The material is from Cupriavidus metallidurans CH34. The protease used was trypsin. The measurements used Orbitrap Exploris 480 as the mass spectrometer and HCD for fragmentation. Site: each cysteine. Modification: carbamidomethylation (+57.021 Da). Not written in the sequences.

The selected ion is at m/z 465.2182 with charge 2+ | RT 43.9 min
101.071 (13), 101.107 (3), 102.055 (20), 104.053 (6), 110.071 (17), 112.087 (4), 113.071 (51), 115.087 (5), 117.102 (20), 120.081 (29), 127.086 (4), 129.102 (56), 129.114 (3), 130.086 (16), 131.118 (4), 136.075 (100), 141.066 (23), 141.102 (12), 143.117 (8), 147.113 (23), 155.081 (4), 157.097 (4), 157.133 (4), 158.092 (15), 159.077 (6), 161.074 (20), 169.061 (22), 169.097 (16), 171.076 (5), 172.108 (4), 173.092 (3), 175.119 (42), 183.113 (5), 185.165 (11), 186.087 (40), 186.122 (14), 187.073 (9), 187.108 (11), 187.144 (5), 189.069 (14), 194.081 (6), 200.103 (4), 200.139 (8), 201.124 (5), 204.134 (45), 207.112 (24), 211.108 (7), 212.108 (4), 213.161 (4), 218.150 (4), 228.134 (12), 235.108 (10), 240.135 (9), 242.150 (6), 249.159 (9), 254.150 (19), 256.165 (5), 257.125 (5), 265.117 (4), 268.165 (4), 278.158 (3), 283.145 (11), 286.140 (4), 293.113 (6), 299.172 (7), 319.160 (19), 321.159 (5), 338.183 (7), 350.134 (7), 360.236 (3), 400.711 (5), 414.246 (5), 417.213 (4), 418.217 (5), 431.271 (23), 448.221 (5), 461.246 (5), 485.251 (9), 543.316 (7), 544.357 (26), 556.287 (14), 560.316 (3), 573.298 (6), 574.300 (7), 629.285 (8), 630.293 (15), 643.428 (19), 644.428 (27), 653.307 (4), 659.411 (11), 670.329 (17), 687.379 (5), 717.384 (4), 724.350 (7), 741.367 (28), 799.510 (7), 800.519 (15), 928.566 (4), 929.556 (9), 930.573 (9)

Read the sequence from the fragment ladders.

The neutral mass is 928.422 Da for the 2+ precursor at m/z 465.2182.

From the C-terminus, the y series, with water plus one proton (19.018) as its origin:
y1 175.119: +156.101 = R
y2 338.183: +163.064 = Y
y3 485.251: +147.068 = F
y4 556.287: +71.036 = A
y5 670.329: +114.042 = N
y6 741.367: +71.038 = A
The gap from the last y ion to the whole peptide (MH+) is 188.06, which corresponds to a gap that could be G + M, or S + T

Putting the steps together: <188.06>ANAFYR. This is not a full sequence.

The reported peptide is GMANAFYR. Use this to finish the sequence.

GM accounts for the 188.06 gap (calc. 188.062).
Its calculated mass is 928.423 Da, and the precursor gives 928.422.

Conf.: high
Assignments: 175.119: y1+, 338.183: y2+, 485.251: y3+, 556.287: y4+, 670.329: y5+, 741.367: y6+, 189.069: b2+, 158.092: y1-NH3+, 321.159: y2-NH3+, 653.307: y5-NH3+, 161.074: a2+, 257.125: ANA internal, 104.053: imm. M, 112.087: imm. R-NH3, 120.081: imm. F, 129.114: imm. R, 136.075: imm. Y